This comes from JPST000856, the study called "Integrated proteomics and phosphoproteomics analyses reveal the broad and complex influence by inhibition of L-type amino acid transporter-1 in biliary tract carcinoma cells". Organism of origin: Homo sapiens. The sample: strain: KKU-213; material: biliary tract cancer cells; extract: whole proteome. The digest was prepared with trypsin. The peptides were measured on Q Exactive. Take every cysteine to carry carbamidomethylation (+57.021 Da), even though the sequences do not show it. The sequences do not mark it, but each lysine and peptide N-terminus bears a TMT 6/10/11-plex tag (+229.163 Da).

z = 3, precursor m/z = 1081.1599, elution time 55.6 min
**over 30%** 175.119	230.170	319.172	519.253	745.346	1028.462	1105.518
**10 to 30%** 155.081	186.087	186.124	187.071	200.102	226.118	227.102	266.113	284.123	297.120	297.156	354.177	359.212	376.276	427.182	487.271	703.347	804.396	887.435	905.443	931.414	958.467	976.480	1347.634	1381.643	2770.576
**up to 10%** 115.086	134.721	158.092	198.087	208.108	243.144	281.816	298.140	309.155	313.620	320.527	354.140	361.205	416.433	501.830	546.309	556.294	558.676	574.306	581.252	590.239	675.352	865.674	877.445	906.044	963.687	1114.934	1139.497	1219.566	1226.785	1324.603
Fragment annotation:
y1 175.119
y3 319.172
y5 519.253
y7 745.346
y9 931.414
y10 1028.462
y13 1324.603
y14 1381.643
b1 359.212
b2 487.271
b3 574.306
b4 703.347
b5 804.396
b6 905.443
b7 976.480
b8 1105.518
b10 1219.566
b11 1347.634
y1-NH3 158.092
y11-NH3 1139.497
b3-H2O 556.294
b6-H2O 887.435
b7-H2O 958.467
a3 546.309
a4 675.352
a6 877.445
int. GP 155.081
int. GQ 186.087
int. EG 187.071
int. QA 200.102
int. QP 226.118
int. EP 227.102
int. EGP-H2O 266.113
int. EGP 284.123
int. PAQ 297.156
int. PEA 298.140
int. GPAQ 354.177
int. EPEA 427.182
whole tag 230.170
Peptide matches:
1) EQSETTAEGGQGQAQEGPAQPGEPEAEGSR [99%]
Chemical formula: C127[13C]4H206N39[15N]O56
Intensity explained: 79%
Bond coverage: 18 of 29
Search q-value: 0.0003
From protein: Ras and Rab interactor 1 (RIN1, Q13671)
Residues: 750-779
Organism: Homo sapiens